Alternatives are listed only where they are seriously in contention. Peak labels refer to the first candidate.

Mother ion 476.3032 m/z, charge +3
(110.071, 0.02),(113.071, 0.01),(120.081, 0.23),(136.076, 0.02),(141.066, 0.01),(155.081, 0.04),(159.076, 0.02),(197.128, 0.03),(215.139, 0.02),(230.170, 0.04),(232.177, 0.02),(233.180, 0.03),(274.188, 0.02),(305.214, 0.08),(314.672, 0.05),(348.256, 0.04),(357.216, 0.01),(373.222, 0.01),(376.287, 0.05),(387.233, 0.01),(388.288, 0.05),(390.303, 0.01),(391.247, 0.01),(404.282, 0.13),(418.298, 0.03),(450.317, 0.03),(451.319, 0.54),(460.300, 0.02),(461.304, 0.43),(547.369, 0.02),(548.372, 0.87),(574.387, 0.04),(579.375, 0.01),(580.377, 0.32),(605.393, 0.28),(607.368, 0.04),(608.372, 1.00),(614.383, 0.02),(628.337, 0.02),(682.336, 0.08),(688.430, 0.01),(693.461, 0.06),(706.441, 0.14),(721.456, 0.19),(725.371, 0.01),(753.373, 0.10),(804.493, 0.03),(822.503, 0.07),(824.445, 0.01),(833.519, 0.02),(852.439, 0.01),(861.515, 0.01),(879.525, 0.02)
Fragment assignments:
m/z 608.37: b3
m/z 548.37: y2
m/z 451.32: y1
m/z 461.30: b2
m/z 580.38: a3
m/z 605.39: y3
m/z 120.08: imm F
m/z 721.46: b4
m/z 706.44: y4
m/z 404.28: b1
m/z 305.21: whole tag
m/z 822.50: b5
m/z 693.46: a4
m/z 376.29: a1
m/z 155.08: internal GP
m/z 804.49: b5-H2O
m/z 197.13: internal IT-H2O
m/z 159.08: internal TG
m/z 879.53: b6
m/z 215.14: internal IT
m/z 141.07: internal TG-H2O
m/z 861.52: b6-H2O
m/z 688.43: y4-H2O
Ranking: {"[+304.2071]-VGFITGPK[+304.2071]": "very high"}
Calculated monoisotopic mass: 1425.8841 Da; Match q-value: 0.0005; Protein match: Kynurenine/alpha-aminoadipate aminotransferase, mitochondrial (Aadat, Q64602); Position in protein: 271-278; Protein's organism: Rattus norvegicus; Precursor neutral mass: 1425.888 Da; Stretches of unproven order: none

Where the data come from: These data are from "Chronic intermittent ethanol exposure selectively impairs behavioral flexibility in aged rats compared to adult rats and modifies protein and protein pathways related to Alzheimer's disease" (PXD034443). The material is from Rattus norvegicus. Sample details: material: hippocampus; time: aged (70 weeks old at start); tmt mix: ethanol gavage and water gavage rats; fraction: 21. The sample was digested using trypsin. Acquisition instrument: Q Exactive HF.